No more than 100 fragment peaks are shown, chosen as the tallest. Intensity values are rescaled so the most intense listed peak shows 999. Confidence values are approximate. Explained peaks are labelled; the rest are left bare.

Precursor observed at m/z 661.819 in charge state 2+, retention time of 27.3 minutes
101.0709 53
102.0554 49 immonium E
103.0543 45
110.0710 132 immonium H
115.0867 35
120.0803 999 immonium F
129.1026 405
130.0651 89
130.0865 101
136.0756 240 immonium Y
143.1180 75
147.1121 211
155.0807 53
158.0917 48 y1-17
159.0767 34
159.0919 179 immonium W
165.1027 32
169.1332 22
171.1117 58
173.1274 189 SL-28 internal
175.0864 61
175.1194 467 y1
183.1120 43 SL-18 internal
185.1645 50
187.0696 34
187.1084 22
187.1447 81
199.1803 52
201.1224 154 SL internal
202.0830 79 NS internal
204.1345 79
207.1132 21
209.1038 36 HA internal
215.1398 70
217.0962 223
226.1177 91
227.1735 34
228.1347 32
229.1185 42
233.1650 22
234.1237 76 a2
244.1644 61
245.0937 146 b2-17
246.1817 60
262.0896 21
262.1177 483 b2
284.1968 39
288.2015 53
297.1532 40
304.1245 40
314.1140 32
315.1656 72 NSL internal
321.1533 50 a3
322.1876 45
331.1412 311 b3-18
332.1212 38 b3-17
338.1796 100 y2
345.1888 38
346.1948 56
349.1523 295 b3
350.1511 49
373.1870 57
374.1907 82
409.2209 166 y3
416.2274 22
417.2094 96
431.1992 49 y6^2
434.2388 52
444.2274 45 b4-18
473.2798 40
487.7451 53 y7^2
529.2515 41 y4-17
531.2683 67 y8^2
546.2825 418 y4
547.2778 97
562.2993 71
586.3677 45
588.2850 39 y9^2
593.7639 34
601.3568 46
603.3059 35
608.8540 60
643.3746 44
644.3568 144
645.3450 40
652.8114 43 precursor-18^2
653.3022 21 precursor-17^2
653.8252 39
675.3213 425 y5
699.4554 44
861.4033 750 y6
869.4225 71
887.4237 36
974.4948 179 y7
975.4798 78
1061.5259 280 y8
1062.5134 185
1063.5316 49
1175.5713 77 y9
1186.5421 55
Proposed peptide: FNSLWEHAYR, probability 99%
Elemental formula: C62H83N17O16 | Monoisotopic mass: 1321.6204 Da | Explained intensity: 62% | Bonds covered: 9 of 9 | Observed mass: 1321.623 Da

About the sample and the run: Species sampled: Arabidopsis thaliana. Sample details: strain: Col-0; material: seedling nuclei; time: 15-day-old seedlings; medium: MS medium with 1% sucrose; extract: nuclear protein extract. Digestion enzyme: trypsin. The mass spectrometer was Q Exactive Plus.